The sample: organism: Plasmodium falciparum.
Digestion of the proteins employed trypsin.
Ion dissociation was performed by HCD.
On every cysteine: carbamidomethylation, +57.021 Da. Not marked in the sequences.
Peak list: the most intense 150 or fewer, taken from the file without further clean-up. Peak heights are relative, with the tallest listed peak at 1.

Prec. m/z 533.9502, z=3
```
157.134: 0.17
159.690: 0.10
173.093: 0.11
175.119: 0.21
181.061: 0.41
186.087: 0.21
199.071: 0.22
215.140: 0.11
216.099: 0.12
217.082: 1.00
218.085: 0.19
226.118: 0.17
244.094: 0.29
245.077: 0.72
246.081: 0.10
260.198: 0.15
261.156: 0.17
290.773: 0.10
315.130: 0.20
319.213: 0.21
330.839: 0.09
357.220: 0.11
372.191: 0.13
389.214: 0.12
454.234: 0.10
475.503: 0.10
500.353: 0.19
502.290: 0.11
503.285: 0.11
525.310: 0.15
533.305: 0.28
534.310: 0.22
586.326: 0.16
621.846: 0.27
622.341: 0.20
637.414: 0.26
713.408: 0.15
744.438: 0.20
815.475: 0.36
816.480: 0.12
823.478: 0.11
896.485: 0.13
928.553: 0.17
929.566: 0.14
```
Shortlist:
  DELANELANKIQNK [very high]
Calculated mass: 1598.8264 Da | Precursor mass error: +1.5 ppm | Intensity explained: 51% | Measured neutral mass: 1598.829 Da | Order not shown by the fragments: D1-E2, N5-E6, N9-I11, N13-K14
Peak identities: 261.156 -> y2; 389.214 -> y3; 744.438 -> y6; 815.475 -> y7; 928.553 -> y8; 586.326 -> y10^2; 621.846 -> y11^2; 245.077 -> b2; 372.191 -> y3-NH3; 217.082 -> a2; 186.087 -> internal AN; 216.099 -> internal NE-CO; 244.094 -> internal NE; 315.130 -> internal ANE; 218.085 -> a2 M+1; 246.081 -> b2 M+1; 816.480 -> y7 M+1